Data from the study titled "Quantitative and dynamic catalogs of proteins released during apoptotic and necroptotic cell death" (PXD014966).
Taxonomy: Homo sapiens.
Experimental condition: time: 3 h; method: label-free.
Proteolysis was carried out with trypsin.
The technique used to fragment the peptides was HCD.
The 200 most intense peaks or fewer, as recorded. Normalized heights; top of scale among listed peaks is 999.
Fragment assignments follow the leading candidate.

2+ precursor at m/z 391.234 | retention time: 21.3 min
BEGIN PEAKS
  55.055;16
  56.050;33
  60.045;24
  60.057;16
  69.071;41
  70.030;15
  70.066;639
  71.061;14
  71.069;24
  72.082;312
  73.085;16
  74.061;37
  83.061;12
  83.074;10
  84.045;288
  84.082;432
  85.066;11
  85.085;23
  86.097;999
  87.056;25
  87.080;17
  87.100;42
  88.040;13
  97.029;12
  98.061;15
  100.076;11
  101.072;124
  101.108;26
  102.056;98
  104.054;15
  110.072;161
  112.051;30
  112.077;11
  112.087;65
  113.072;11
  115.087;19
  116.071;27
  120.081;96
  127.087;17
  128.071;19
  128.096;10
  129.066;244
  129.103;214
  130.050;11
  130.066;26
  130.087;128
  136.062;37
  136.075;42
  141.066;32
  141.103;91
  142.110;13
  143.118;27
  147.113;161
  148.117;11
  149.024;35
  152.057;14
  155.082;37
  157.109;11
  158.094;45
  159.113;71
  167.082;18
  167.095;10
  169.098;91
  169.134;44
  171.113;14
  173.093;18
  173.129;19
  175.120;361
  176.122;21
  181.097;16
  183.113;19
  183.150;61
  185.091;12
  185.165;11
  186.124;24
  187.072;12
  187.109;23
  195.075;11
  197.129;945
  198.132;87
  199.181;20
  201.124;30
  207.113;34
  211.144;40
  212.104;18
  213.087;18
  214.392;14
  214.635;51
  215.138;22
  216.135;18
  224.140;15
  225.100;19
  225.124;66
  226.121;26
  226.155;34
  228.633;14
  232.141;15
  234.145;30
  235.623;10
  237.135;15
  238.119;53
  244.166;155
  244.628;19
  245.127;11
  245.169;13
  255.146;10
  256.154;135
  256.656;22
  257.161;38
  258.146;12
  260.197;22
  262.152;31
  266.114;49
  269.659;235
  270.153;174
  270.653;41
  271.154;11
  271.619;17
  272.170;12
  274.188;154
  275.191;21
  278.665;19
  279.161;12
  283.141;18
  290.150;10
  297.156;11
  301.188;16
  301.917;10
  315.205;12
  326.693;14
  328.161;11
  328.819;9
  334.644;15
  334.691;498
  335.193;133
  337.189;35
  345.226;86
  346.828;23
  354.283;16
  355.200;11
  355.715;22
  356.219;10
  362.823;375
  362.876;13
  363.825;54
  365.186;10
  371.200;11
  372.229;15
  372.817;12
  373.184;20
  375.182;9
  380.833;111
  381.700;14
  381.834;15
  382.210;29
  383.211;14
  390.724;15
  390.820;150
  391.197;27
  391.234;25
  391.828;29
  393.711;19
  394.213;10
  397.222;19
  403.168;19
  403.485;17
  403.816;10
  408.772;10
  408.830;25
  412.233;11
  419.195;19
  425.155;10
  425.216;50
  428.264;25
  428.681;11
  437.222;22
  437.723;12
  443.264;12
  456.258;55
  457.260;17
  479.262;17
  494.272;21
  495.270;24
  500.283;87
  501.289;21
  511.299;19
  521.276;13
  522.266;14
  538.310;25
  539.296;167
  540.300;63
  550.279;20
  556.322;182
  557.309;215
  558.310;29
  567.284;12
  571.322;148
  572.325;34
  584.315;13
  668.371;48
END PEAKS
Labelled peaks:
m/z 147.113: y1 +K
m/z 244.166: y2 +P
m/z 315.205: y3 +A
m/z 372.229: y4 +G
m/z 443.264: y5 +A
m/z 500.283: y6 +G
m/z 571.322: y7 +A
m/z 668.371: y8 +P
m/z 334.691: y8 2+
m/z 211.144: b2 +LP
m/z 129.103: y1-H2O
m/z 130.087: y1-NH3
m/z 226.155: y2-H2O
m/z 355.200: y4-NH3
m/z 183.150: a2
m/z 391.234: p 2+
m/z 226.121: internal PAG
m/z 297.156: internal PAGA
m/z 425.216: internal PAGAGA
m/z 70.066: Imm-P
m/z 84.082: Imm-K-NH3
m/z 86.097: Imm-L/I
m/z 101.108: Imm-K
m/z 71.069: Imm-P isotope
m/z 85.085: Imm-K-NH3 isotope
m/z 87.100: Imm-L/I isotope
m/z 148.117: y1 isotope
m/z 245.169: y2 isotope
m/z 335.193: y8 2+ isotope
m/z 501.289: y6 isotope
m/z 572.325: y7 isotope
First choice: LPAGAGAPK, probability 0.95
Modifications: none
Elemental formula: C35H60N10O10
Monoisotopic mass: 780.4494 Da
Intensity explained: 34%
Cleavages seen: 8 of 8
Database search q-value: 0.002
Residues whose order the peaks leave open: none